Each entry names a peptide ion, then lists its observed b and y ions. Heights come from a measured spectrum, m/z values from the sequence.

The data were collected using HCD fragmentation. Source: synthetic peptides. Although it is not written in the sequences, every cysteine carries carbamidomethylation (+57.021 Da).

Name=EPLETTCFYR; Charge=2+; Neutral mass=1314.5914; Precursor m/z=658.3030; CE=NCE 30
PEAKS
- 175.119  11 y1+
- 227.103  3 b2+
- 338.182  17 y2+
- 340.187  3 b3+
- 469.229  1 b4+
- 485.251  18 y3+
- 593.782  9 y9++
- 645.281  33 y4+
- 746.329  57 y5+
- 847.377  100 y6+
- 976.419  50 y7+
- 1089.503  28 y8+

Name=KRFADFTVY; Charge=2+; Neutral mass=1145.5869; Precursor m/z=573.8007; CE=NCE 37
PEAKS
- 182.081  84 y1+
- 281.150  24 y2+
- 285.203  10 b2+
- 309.672  14 b5++
- 383.206  12 b6++
- 432.272  3 b3+
- 433.730  11 b7++
- 483.264  3 b8++
- 503.309  12 b4+
- 618.336  100 b5+
- 765.404  26 b6+
- 866.452  33 b7+
- 965.520  7 b8+

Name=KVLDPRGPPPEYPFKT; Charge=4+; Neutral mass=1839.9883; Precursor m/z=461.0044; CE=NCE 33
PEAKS
- 120.066  16 y1+
- 228.171  11 b2+
- 246.644  63 y4++
- 248.160  56 y2+
- 256.157  3 b7+++
- 277.171  5 b5++
- 288.508  11 b8+++
- 328.176  11 y5++
- 341.255  5 b3+
- 355.221  3 b6++
- 383.732  100 b7++
- 395.229  17 y3+
- 432.259  67 b8++
- 456.282  63 b4+
- 480.785  28 b9++
- 492.282  81 y4+
- 529.311  9 b10++
- 593.833  51 b11++
- 655.345  15 y5+
- 675.364  1 b12++
- 784.388  3 y6+
- 881.440  4 y7+

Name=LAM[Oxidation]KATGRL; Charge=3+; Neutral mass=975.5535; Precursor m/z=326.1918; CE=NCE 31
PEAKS
- 132.102  1 y1+
- 185.128  6 b2+
- 223.640  1 y4++
- 266.152  1 b5++
- 323.206  23 y6++
- 332.164  1 b3+
- 345.224  13 y3+
- 396.723  23 y7++
- 423.237  2 b8++
- 432.242  21 y8++
- 446.272  50 y4+
- 517.309  100 y5+
- 645.404  75 y6+

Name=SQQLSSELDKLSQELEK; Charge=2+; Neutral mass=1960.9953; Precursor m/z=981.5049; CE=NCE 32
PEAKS
- 147.113  18 y1+
- 216.098  82 b2+
- 276.155  21 y2+
- 344.156  100 b3+
- 389.239  21 y3+
- 457.241  33 b4+
- 518.282  15 y4+
- 544.273  12 b5+
- 631.305  2 b6+
- 646.341  11 y5+
- 709.872  3 y12++
- 733.373  45 y6+
- 753.388  9 y13++
- 760.347  7 b7+
- 787.389  7 b14++
- 809.930  17 y14++
- 846.457  27 y7+
- 873.431  3 b8+
- 873.960  21 y15++
- 974.552  39 y8+
- 988.458  7 b9+
- 1089.579  29 y9+
- 1116.553  4 b10+
- 1202.663  29 y10+
- 1229.637  13 b11+
- 1316.669  4 b12+
- 1331.705  19 y11+
- 1418.737  36 y12+
- 1444.728  3 b13+
- 1505.769  63 y13+
- 1573.770  4 b14+
- 1618.853  23 y14+
- 1686.854  3 b15+
- 1746.912  7 y15+
- 1815.897  3 b16+

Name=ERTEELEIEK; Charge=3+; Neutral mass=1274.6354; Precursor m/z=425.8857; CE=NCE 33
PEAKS
- 147.113  57 y1+
- 259.645  36 y4++
- 276.155  45 y2+
- 286.151  52 b2+
- 387.199  11 b3+
- 389.239  53 y3+
- 516.241  45 b4+
- 518.282  100 y4+
- 631.366  53 y5+
- 645.284  100 b5+
- 758.368  16 b6+
- 760.409  13 y6+
- 887.411  6 b7+

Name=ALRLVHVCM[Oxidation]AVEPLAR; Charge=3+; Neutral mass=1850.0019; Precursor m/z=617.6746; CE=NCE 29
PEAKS
- 175.119  32 y1+
- 185.128  5 b2+
- 228.650  3 y4++
- 246.156  5 y2+
- 345.724  89 b6++
- 395.258  29 b7++
- 451.742  5 y8++
- 456.293  79 y4+
- 475.274  58 b8++
- 531.757  32 y9++
- 548.791  34 b9++
- 553.382  37 b5+
- 581.291  11 y10++
- 584.310  66 b10++
- 585.336  76 y5+
- 633.844  18 b11++
- 649.821  13 y11++
- 684.404  58 y6+
- 690.441  100 b6+
- 698.365  24 b12++
- 699.355  11 y12++
- 755.441  55 y7+
- 789.509  32 b7+
- 902.476  24 y8+
- 949.540  5 b8+
- 1062.507  24 y9+
- 1161.575  3 y10+

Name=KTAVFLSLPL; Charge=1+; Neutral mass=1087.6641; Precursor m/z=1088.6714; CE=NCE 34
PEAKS
- 229.155  38 y2+
- 230.150  8 b2+
- 301.187  10 b3+
- 342.239  4 y3+
- 400.255  38 b4+
- 547.324  42 b5+
- 660.408  62 b6+
- 689.423  1 y6+
- 747.440  70 b7+
- 860.524  100 b8+
- 957.577  3 b9+

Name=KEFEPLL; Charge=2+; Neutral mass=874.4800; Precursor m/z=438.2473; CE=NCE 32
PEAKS
- 132.102  71 y1+
- 245.186  8 y2+
- 258.145  16 b2+
- 267.632  5 b4++
- 342.239  4 y3+
- 405.213  14 b3+
- 534.256  100 b4+
- 631.309  49 b5+
- 744.393  24 b6+